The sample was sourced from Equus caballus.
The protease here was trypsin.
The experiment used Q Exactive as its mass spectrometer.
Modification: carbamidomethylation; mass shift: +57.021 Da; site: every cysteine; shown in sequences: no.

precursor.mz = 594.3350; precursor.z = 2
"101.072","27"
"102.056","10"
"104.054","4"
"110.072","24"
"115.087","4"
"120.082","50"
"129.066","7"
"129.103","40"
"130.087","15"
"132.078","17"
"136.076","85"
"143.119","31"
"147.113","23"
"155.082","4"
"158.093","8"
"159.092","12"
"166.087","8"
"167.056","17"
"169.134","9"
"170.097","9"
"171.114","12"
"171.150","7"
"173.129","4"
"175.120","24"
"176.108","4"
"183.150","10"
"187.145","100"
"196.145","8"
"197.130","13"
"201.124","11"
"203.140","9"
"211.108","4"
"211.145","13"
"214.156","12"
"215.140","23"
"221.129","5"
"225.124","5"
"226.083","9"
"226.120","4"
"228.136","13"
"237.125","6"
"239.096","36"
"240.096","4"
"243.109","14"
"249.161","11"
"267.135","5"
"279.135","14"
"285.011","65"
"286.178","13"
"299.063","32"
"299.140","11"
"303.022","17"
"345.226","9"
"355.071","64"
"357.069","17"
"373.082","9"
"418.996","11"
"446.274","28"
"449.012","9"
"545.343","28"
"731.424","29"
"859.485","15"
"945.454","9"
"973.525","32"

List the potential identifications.
TLNQWVTGIR
Est. probability: 0.99

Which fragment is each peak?
101.072	imm(Q)
158.093	y1-NH3
159.092	imm(W)
175.120	y1
187.145	a2
197.130	b2-H2O
215.140	b2
345.226	y3
446.274	y4
545.343	y5
731.424	y6
859.485	y7
973.525	y8

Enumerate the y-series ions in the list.
y1, y3, y4, y5, y6, y7 and y8.

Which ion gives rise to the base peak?
Assignment for m/z 187.145: a2, i.e. the first 2 residues (TL), charge 1+, minus CO.